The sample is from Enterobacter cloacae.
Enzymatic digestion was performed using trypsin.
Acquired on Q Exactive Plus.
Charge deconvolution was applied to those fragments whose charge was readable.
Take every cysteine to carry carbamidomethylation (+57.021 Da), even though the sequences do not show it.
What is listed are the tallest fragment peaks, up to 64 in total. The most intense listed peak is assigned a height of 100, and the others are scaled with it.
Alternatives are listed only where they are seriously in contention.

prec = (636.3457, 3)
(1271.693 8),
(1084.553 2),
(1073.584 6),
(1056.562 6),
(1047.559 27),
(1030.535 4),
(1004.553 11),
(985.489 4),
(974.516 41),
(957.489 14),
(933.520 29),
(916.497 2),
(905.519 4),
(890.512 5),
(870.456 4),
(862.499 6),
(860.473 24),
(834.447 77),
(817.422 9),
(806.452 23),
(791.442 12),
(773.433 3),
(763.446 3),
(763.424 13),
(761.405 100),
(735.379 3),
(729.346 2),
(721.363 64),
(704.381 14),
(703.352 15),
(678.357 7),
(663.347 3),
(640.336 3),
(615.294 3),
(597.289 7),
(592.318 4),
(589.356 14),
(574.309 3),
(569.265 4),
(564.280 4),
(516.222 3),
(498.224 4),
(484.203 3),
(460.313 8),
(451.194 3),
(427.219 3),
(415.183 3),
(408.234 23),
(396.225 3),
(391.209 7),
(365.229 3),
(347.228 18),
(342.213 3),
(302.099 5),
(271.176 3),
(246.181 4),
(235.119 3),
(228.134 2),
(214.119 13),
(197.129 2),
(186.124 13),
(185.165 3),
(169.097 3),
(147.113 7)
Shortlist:
1. VK[Carbamyl]HPSEIVNVGDEITVK	very likely, 90%
Monoisotopic mass: 1906.0160 Da | Precursor mass error: -0.4 ppm | Bond coverage: 14 of 16 | Source protein: 30S ribosomal protein S1 (rpsA, A0A144M1H7)
Matched peaks: y1 147.113, int VN-CO 186.124, int VN 214.119, int HP 235.119, y2 246.181, b2 271.176, int GDE 302.099, y3 347.228, b3-NH3 391.209, b3 408.234, int GDEI 415.183, int PSEI 427.219, int HPSE 451.194, y4 460.313, b5-H2O 574.309, y5 589.356, b5 592.318, int PSEIVN 640.336, b6-H2O 703.352, y6 704.381, b6 721.363, y7 761.405, a7 806.452, b7-NH3 817.422, b7 834.447, y8 860.473, a8 905.519, b8-NH3 916.497, b8 933.520, y9-NH3 957.489, y9 974.516, b9-NH3 1030.535, b9 1047.559, y10-NH3 1056.562, y10 1073.584